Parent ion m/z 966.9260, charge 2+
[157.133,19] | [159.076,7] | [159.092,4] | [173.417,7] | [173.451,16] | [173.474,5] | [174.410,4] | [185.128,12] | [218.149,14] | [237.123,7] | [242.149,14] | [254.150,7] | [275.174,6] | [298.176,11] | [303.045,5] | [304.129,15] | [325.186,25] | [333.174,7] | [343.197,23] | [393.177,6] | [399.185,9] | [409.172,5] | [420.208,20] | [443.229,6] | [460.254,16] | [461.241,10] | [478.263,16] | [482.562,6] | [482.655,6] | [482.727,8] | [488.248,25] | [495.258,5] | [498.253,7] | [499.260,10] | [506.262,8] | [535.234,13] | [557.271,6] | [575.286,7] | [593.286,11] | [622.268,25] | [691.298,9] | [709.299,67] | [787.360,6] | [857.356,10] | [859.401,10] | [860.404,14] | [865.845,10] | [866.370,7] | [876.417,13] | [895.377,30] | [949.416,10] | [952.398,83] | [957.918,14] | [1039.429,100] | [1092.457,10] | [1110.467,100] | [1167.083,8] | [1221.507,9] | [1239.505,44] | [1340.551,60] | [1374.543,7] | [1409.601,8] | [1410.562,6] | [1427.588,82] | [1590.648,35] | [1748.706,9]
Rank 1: ALGTYSTEASGWSSDSDAK
Certainty: 99%
Modifications: none; Monoisotopic mass: 1931.8385 Da; Error: -0.5 ppm; Bonds covered: 16 of 18; Neutral mass: 1931.837 Da; Order not fixed by the main ion series: A1-L2, A18-K19
Peak identities:
| m/z | ion |
|---|---|
| 157.13 | a2 |
| 159.08 | internal-GT |
| 159.09 | imm. W |
| 185.13 | b2 |
| 218.15 | y2 |
| 242.15 | b3 |
| 325.19 | b4-H2O |
| 333.17 | y3 |
| 343.20 | b4 |
| 409.17 | internal-GTYS |
| 420.21 | y4 |
| 478.26 | a5 |
| 488.25 | b5-H2O |
| 506.26 | b5 |
| 535.23 | y5 |
| 575.29 | b6-H2O |
| 593.29 | b6 |
| 622.27 | y6 |
| 709.30 | y7 |
| 895.38 | y8 |
| 952.40 | y9 |
| 957.92 | p-H2O(2+) |
| 1039.43 | y10 |
| 1092.46 | y11-H2O |
| 1110.47 | y11 |
| 1221.51 | y12-H2O |
| 1239.51 | y12 |
| 1340.55 | y13 |
| 1410.56 | y14-NH3 |
| 1427.59 | y14 |
| 1590.65 | y15 |
| 1748.71 | y17 |

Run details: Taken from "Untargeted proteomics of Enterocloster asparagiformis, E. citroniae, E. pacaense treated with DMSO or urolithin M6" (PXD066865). Proteins were cut into peptides with trypsin. Instrument of acquisition: Orbitrap Fusion.